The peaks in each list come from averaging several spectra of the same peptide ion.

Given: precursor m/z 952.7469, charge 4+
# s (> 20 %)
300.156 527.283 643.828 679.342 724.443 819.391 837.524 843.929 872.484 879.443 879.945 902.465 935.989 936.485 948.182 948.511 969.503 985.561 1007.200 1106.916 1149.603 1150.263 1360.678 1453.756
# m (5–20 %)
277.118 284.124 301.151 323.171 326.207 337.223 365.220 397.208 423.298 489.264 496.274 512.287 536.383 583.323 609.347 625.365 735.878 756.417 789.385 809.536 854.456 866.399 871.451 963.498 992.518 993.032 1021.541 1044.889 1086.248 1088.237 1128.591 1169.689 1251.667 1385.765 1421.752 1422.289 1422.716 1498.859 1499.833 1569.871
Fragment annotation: {"y26^2": 1453.756, "y26^3": 969.503, "y27^3": 1007.200, "y28^3": 1044.889, "y30^3": 1106.916, "b8": 789.385, "b9": 902.465, "y26-CH4SO^2": 1421.752}
What it could be:
#1 AAAFEGELIPASQIDRLATLPTYEEAIARLM[+15.9949]ATMK [25%]
#2 AAAFEGELIPASQIDRLATLPTYEEAIARLMATM[+15.9949]K [25%]
#3 SETIATLLAEDETLDENELGEILHAIEKNVVRSR [5%]

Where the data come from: Sampled organism(s): Escherichia coli. MS2 fragmentation method: HCD.